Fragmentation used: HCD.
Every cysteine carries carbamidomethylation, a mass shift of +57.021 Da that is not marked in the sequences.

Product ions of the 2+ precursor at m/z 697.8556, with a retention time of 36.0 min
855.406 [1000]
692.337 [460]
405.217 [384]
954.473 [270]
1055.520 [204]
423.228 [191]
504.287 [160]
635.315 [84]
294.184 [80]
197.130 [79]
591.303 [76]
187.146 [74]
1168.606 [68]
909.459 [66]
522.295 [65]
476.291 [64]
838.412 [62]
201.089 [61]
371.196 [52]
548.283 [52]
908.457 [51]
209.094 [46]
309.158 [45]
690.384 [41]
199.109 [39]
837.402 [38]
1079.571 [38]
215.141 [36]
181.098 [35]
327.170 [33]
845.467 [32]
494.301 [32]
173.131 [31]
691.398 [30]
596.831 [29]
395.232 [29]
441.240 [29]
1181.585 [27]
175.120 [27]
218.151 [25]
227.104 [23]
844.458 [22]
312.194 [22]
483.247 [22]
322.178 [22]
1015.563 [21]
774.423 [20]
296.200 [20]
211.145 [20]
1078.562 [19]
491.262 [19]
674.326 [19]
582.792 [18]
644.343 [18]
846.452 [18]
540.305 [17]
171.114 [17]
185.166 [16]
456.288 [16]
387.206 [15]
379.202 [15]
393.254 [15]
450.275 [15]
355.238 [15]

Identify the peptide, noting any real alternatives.
1. EPLTVYGSGSQTR | 99%

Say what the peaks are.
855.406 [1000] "y8"
692.337 [460] "y7"
405.217 [384] "?"
954.473 [270] "y9"
1055.520 [204] "y10"
423.228 [191] "b4-H2O"
504.287 [160] "?"
635.315 [84] "y6"
294.184 [80] "?"
197.130 [79] "int(LT-H2O)"
591.303 [76] "?"
187.146 [74] "int(LT-CO)"
1168.606 [68] "y11"
909.459 [66] "?"
522.295 [65] "b5-H2O"
476.291 [64] "?"
838.412 [62] "?"
201.089 [61] "?"
371.196 [52] "?"
548.283 [52] "y5"
908.457 [51] "?"
209.094 [46] "b2-H2O"
309.158 [45] "y6-H2O++"
690.384 [41] "?"
199.109 [39] "a2"
837.402 [38] "?"
1079.571 [38] "?"
215.141 [36] "int(LT)"
181.098 [35] "?"
327.170 [33] "?"
845.467 [32] "?"
494.301 [32] "?"
173.131 [31] "?"
691.398 [30] "?"
596.831 [29] "?"
395.232 [29] "?"
441.240 [29] "b4"
1181.585 [27] "?"
175.120 [27] "y1"
218.151 [25] "?"
227.104 [23] "b2"
844.458 [22] "?"
312.194 [22] "a3"
483.247 [22] "?"
322.178 [22] "b3-H2O"
1015.563 [21] "?"
774.423 [20] "?"
296.200 [20] "?"
211.145 [20] "int(PL)"
1078.562 [19] "?"
491.262 [19] "y4"
674.326 [19] "y7-H2O"
582.792 [18] "?"
644.343 [18] "?"
846.452 [18] "?"
540.305 [17] "b5"
171.114 [17] "?"
185.166 [16] "?"
456.288 [16] "?"
387.206 [15] "y3-NH3"
379.202 [15] "?"
393.254 [15] "?"
450.275 [15] "?"
355.238 [15] "?"

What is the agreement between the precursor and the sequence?
The computed m/z is 697.8492; the error is therefore +9.2 ppm.

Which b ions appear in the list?
b2, b4 and b5.

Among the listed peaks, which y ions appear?
y1, y4, y5, y6, y7, y8, y9, y10 and y11.

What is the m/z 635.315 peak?
At m/z 635.315 the ion is y6, which denotes the last 6 residues (SGSQTR), charge 1+.